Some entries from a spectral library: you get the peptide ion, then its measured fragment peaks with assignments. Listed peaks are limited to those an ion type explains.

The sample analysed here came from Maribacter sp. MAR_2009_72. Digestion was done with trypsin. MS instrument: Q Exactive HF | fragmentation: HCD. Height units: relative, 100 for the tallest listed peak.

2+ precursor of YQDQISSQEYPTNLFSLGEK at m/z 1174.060
  244.093:26 <internal-QD>
  275.103:8 <b2-NH3>
  292.129:34 <b2>
  333.177:21 <y3>
  357.176:12 <internal-DQI>
  372.151:9 <internal-QDQ>
  407.156:13 <b3>
  446.260:9 <y4>
  485.236:7 <internal-QDQI>
  518.188:7 <b4-NH3>
  533.292:23 <y5>
  535.215:26 <b4>
  620.302:11 <a5>
  630.288:6 <b5-H2O>
  648.297:16 <b5>
  680.362:21 <y6>
  793.448:11 <y7>
  1079.468:6 <b9>
  1087.576:7 <y10-H2O>
  1088.562:6 <y10-NH3>
  1105.588:100 <y10>
  1268.652:46 <y11>
  1397.692:25 <y12>
  1525.753:10 <y13>
  1612.782:27 <y14>
  1682.795:7 <y15-NH3>
  1699.817:65 <y15>
  1812.898:12 <y16>
Est. probability: 0.99

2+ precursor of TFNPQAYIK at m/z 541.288
  84.045:5 <immonium Q-NH3>
  84.081:10 <immonium K-NH3>
  86.097:30 <immonium L/I>
  87.056:17 <immonium N>
  101.071:11 <immonium Q>
  120.081:35 <immonium F>
  129.102:15 <y1-H2O>
  130.086:9 <y1-NH3>
  136.075:18 <immonium Y>
  147.113:12 <y1>
  207.113:8 <internal-AY-CO>
  221.128:100 <a2>
  226.119:7 <internal-PQ>
  235.106:5 <internal-AY>
  249.123:22 <b2>
  260.196:4 <y2>
  262.118:8 <internal-FN>
  297.155:10 <internal-PQA>
  360.205:13 <y6^2+>
  363.166:4 <b3>
  411.199:5 <internal-NPQA>
  423.261:6 <y3>
  432.226:5 <a4>
  460.220:10 <b4>
  494.297:9 <y4>
  573.303:4 <internal-PQAYI>
  719.408:40 <y6>
  833.449:23 <y7>
Est. probability: 0.99